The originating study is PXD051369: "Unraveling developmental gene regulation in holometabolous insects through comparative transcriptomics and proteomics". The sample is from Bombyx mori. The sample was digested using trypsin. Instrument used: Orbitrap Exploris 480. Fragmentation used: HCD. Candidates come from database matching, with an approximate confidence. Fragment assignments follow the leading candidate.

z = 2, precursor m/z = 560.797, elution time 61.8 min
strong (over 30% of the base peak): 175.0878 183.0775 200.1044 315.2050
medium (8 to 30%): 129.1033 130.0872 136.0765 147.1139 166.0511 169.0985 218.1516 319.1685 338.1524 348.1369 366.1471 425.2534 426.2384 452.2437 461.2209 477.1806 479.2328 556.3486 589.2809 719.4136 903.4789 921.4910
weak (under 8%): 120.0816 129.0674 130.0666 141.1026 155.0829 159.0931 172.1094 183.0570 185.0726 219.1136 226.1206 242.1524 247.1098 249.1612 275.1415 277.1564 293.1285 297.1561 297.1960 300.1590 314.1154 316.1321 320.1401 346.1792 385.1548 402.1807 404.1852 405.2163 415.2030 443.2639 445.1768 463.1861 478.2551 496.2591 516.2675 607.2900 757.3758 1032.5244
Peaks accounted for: y1 +K 147.1139, y2 +A 218.1516, y3 +P 315.2050, y4 +Q 443.2639, y5 +L 556.3486, y6 +Y 719.4136, y7 +W[Oxidation] 921.4910, b2 +AQ 200.1044, b3 +W[Oxidation] 402.1807, y1-18 129.1033, y1-17 130.0872, y3-18 297.1960, y4-18 425.2534, y4-17 426.2384, y8-17 1032.5244, b2-17 183.0775, b3-17 385.1548, a2 172.1094, int. PA-28 141.1026, int. PA 169.0985, int. QP 226.1206, int. LQ 242.1524, int. YL-28 249.1612, int. YL 277.1564, int. QPA 297.1561, int. W[Oxidation]Y-28 338.1524, int. W[Oxidation]Y 366.1471, int. YLQ 405.2163, int. W[Oxidation]YL 479.2328, int. QW[Oxidation]YL 607.2900, imm Y 136.0765, imm W 159.0931
Sequence: AQW[Oxidation]YLQPAK (90%)
Formula: C53H77N13O14
Share of listed intensity explained: 67%
Bond coverage: 7 of 8
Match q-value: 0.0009
Neutral mass: 1119.579 Da